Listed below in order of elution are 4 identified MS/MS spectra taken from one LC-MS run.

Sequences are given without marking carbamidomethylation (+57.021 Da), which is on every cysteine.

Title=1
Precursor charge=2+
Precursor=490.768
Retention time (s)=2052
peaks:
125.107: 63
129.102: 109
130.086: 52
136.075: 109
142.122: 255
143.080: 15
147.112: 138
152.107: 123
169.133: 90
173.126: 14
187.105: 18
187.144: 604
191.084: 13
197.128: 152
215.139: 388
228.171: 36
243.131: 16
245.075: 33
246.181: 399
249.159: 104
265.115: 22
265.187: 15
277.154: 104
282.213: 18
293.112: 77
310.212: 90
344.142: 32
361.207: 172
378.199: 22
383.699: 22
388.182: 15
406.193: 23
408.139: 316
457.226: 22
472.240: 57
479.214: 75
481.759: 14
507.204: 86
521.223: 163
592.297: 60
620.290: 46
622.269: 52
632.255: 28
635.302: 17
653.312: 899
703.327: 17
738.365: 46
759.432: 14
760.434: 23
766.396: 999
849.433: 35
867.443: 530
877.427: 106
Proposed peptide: LTIYEDVK
Match confidence: very strong, 99%
Peak annotations: 147.112 y1, 246.181 y2, 361.207 y3, 653.312 y5, 766.396 y6, 383.699 y6(2+), 867.443 y7, 215.139 b2, 129.102 y1-H2O, 130.086 y1-NH3, 228.171 y2-H2O, 472.240 y4-H2O, 635.302 y5-H2O, 849.433 y7-H2O, 197.128 b2-H2O, 310.212 b3-H2O, 187.144 a2, 481.759 p-H2O(2+), 245.075 internal-ED, 249.159 internal-IY-CO, 277.154 internal-IY, 293.112 internal-YE, 344.142 internal-EDV, 378.199 internal-TIY, 406.193 internal-IYE, 408.139 internal-YED, 507.204 internal-YEDV, 521.223 internal-IYED, 136.075 imm(Y)

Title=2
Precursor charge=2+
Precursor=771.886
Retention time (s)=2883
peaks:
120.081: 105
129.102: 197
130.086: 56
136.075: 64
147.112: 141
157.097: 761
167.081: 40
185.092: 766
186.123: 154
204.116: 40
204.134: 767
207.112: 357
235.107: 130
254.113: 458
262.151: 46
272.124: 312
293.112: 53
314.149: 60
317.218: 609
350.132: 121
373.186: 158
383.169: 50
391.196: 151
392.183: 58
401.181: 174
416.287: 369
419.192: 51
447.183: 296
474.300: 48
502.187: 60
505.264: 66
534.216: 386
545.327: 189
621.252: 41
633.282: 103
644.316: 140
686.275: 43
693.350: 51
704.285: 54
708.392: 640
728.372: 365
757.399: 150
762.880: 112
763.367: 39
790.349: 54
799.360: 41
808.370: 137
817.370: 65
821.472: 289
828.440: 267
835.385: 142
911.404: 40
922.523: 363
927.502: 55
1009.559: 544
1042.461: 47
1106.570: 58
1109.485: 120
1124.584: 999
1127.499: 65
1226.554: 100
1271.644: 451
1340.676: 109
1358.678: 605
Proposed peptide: SPSFN(+0.98)STIYEVIGK
Match confidence: very strong, 99%
Peak annotations: 147.112 y1, 204.134 y2, 317.218 y3, 416.287 y4, 545.327 y5, 708.392 y6, 821.472 y7, 922.523 y8, 1009.559 y9, 1124.584 y10, 1271.644 y11, 1358.678 y12, 728.372 y13(2+), 185.092 b2, 272.124 b3, 419.192 b4, 534.216 b5, 621.252 b6, 835.385 b8, 1127.499 b10, 1226.554 b11, 129.102 y1-H2O, 130.086 y1-NH3, 186.123 y2-H2O, 1106.570 y10-H2O, 1340.676 y12-H2O, 167.081 b2-H2O, 254.113 b3-H2O, 401.181 b4-H2O, 704.285 b7-H2O, 817.370 b8-H2O, 1109.485 b10-H2O, 157.097 a2, 391.196 a4, 762.880 p-H2O(2+), 763.367 p-NH3(2+), 207.112 internal-SF-CO, 235.107 internal-SF, 293.112 internal-YE, 350.132 internal-SFN(+0.98), 392.183 internal-YEV, 505.264 internal-IYEV, 120.081 imm(F), 136.075 imm(Y)

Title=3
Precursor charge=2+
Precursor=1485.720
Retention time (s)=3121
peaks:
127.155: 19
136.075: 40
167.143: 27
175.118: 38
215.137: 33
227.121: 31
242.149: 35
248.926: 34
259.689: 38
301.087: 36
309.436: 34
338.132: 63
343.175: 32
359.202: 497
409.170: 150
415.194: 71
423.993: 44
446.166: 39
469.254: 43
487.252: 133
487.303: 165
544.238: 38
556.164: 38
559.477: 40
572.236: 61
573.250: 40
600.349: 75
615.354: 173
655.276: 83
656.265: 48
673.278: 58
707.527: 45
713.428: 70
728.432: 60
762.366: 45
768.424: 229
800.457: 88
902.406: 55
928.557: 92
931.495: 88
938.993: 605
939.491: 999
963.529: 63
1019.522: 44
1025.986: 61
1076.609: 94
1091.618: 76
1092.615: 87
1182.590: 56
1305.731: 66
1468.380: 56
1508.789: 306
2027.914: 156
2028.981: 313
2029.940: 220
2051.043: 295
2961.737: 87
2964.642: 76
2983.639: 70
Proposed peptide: SMIQSQSSAPTSQEPAYTLYSLIQPSR
Match confidence: strong, 90%
Peak annotations: 175.118 y1, 359.202 y3, 600.349 y5, 713.428 y6, 800.457 y7, 963.529 y8, 1076.609 y9, 1508.789 y13, 2051.043 y18, 469.254 y4-H2O, 902.406 b9-H2O, 136.075 imm(Y)

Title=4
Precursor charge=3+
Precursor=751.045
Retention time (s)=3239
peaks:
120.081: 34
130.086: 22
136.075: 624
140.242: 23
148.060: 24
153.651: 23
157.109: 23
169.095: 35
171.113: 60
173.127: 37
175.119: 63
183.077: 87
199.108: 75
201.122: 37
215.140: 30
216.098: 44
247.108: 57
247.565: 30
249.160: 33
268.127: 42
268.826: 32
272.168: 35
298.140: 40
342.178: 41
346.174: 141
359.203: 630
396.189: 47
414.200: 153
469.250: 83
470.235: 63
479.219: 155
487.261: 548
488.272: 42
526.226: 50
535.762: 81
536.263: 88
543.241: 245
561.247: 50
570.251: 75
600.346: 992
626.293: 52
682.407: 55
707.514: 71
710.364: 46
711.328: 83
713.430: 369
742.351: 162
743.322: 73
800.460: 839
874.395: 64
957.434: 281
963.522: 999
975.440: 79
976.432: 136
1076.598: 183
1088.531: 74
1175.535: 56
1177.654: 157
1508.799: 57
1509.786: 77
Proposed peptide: (+42.01)-SAPTSQEPAYTLYSLIQPSR
Match confidence: very strong, 99%
Peak annotations: 175.119 y1, 359.203 y3, 487.261 y4, 600.346 y5, 713.430 y6, 800.460 y7, 963.522 y8, 1076.598 y9, 1177.654 y10, 1508.799 y13, 298.140 b3, 743.322 b7, 157.109 y1-H2O, 342.178 y3-NH3, 469.250 y4-H2O, 470.235 y4-NH3, 183.077 b2-H2O, 169.095 internal-AP, 171.113 internal-PT-CO, 173.127 internal-SL-CO, 199.108 internal-PT, 201.122 internal-SL, 215.140 internal-TL, 216.098 internal-SQ, 414.200 internal-PTSQ, 543.241 internal-PTSQE, 136.075 imm(Y)

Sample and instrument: The specimen is from Homo sapiens. Fragmentation technique: HCD.